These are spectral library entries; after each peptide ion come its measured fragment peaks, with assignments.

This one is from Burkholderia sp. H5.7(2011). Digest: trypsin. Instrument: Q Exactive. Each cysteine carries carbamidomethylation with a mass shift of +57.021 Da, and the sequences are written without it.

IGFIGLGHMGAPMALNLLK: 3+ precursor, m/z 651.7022
143.118 (31) = a2
147.113 (43) = y1
171.113 (67) = b2
195.088 (29) = int. GH
215.141 (18)
228.135 (19) = int. LN
233.165 (55)
260.197 (37) = y2
273.160 (28)
303.685 (22)
318.182 (100) = b3
337.199 (21)
365.192 (32) = int. GLGH
375.204 (20) = int. GFIG
403.271 (21)
450.276 (25) = y8²⁺
487.324 (24) = y4
496.230 (29)
624.291 (36)
648.856 (26)
671.446 (37) = y6
677.369 (26)
737.378 (23)
761.922 (37) = y15²⁺
762.417 (91)
802.480 (22) = y7
816.477 (50)
818.459 (21) = y16²⁺
818.964 (51)
899.544 (80) = y8
921.004 (75)
941.467 (24)
1027.596 (62) = y10
1028.606 (72) = y10 iso1
1029.596 (26)
1054.560 (26) = b11
1158.643 (30) = y11
1159.638 (47)
1264.635 (18) = b13-H2O
1353.705 (22) = b14
Posterior probability: 99%

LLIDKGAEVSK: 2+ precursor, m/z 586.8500
84.082 (25) = Imm-K-NH3
86.097 (100) = Imm-L/I
129.103 (37) = y1-H2O
130.087 (12) = y1-NH3
147.113 (19) = y1
171.113 (8)
175.120 (7)
199.109 (6)
199.181 (78) = a2
208.807 (5)
216.134 (6) = y2-H2O
226.120 (5)
227.176 (52) = b2
229.121 (5) = int. ID
234.146 (22) = y2
244.130 (8) = int. DK
333.214 (6) = y3
360.210 (6)
417.724 (8)
462.260 (4) = y4
473.764 (6) = y9²⁺
474.267 (28)
485.277 (5)
488.797 (12)
530.808 (23)
590.317 (19) = y6
591.316 (19)
601.309 (4)
614.321 (4)
713.381 (5)
718.416 (11) = y7
719.416 (20)
833.439 (19) = y8
834.442 (39)
841.482 (5)
929.511 (4)
946.522 (13) = y9
947.526 (47)
976.591 (7)
1060.613 (5)
Posterior probability: 99%

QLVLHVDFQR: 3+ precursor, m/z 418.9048
87.100 (6)
101.071 (8) = a1
110.072 (100) = Imm-H
120.081 (14) = Imm-F
129.066 (7)
129.103 (10)
166.061 (8)
175.119 (22) = y1
185.165 (12) = int. LV-CO
196.145 (15)
197.129 (37)
209.140 (10) = int. HV-CO
213.160 (5) = int. LV
214.155 (8) = a2
223.155 (7) = int. LH-CO
224.139 (11) = b2-H2O
234.124 (7)
237.135 (8) = int. HV
251.151 (22) = int. LH
273.683 (6)
287.182 (8) = b5-H2O²⁺
287.681 (13)
303.178 (5) = y2
323.208 (17) = b3-H2O
350.219 (12) = int. VLH
401.204 (16) = y6²⁺
401.705 (48)
413.568 (18)
436.292 (16) = b4-H2O
450.246 (29) = y3
458.247 (11)
458.749 (18)
508.282 (8)
565.273 (35) = y4
566.276 (44)
574.351 (5)
664.342 (30) = y5
665.345 (50)
801.400 (7) = y6
802.405 (14)
Posterior probability: 99%

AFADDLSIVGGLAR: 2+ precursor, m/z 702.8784
120.080 (54) = Imm-F
129.101 (14)
175.118 (18) = y1
191.117 (51) = a2
219.113 (47) = b2
303.671 (49)
473.282 (26) = y5
541.342 (14)
541.781 (21)
572.347 (46) = y6
626.356 (20)
685.434 (23) = y7
725.422 (16)
772.469 (100) = y8
797.467 (17)
885.547 (21) = y9
910.543 (14)
1000.574 (19) = y10
1082.544 (20)
1115.581 (25)
1186.645 (40) = y12
Posterior probability: 99%